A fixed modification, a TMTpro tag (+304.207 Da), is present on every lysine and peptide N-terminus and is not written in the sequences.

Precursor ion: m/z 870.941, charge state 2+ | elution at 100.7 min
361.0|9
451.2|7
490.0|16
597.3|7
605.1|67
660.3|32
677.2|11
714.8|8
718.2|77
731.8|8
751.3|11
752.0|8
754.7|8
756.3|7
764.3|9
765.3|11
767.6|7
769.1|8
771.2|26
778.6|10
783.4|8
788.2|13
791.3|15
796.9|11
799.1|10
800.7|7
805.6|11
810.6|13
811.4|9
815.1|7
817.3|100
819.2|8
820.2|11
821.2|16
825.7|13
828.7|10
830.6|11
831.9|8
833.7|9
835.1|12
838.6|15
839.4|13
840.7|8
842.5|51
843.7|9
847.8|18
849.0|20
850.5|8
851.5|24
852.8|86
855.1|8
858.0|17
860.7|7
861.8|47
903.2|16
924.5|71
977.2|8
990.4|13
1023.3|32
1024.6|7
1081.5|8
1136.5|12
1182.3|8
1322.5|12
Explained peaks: 361.0: y3, 490.0: y4, 605.1: y5, 718.2: y6, 817.3: y7, 1081.5: y9, 1322.5: y11, 660.3: b3, 924.5: b5, 1023.3: b6, 1136.5: b7, 783.4: a4, 861.8: parent-H2O 2+
Proposed sequence: NLQC[Trioxidation]LVIDEADR (0.90)
Monoisotopic mass: 1739.8685 Da | Explained intensity: 42% | From protein: ATP-dependent RNA helicase DDX18 (DDX18, Q9NVP1) | Species: Homo sapiens | Order not fixed by the main ion series: L2-Q3, C4-L5, A10-R12

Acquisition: Source organism: Homo sapiens. Sample conditions: strain: THP-1; material: cells, anti-FLAG immunoprecipitate; treatment: anti-FLAG pull-down; mixed bait: parental, FLAG-KANSL2, FLAG-KANSL3, FLAG-KAT8. The proteins underwent trypsin digestion. These are CID spectra acquired on Orbitrap Fusion Lumos. Fragment masses are of low resolution, good to about 0.5 m/z.